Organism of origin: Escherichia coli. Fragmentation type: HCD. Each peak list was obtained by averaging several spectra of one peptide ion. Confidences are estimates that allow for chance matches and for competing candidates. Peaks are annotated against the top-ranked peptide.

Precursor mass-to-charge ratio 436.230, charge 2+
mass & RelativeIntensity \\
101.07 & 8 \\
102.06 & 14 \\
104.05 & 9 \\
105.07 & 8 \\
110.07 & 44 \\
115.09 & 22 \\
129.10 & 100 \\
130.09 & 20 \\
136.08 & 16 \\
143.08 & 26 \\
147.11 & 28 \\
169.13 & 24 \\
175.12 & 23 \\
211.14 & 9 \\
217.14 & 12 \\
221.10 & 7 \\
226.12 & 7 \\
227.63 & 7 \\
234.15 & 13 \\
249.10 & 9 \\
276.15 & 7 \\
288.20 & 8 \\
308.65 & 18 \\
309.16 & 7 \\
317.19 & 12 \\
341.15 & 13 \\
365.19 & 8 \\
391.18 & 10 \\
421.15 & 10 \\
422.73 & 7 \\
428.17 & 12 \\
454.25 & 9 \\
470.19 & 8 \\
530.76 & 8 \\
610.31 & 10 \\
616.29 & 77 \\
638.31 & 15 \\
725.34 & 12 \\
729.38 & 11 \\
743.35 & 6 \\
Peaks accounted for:
  147.11 y1
  276.15 y2
  391.18 y3
  616.29 y5
  308.65 y5²⁺
  729.38 y6
  365.19 y6²⁺
  143.08 b2
  725.34 b7
  129.10 y1-H2O
  130.09 y1-NH3
  115.09 a2
  341.15 internal PQD
  470.19 internal PQDE
  101.07 imm Q
  102.06 imm E
Best hit: AALPQDEK
Posterior probability: 99%
Modifications: none; Formula: C37H62N10O14; Matched intensity: 57%; Bond coverage: 5 of 7; Taxon: Escherichia coli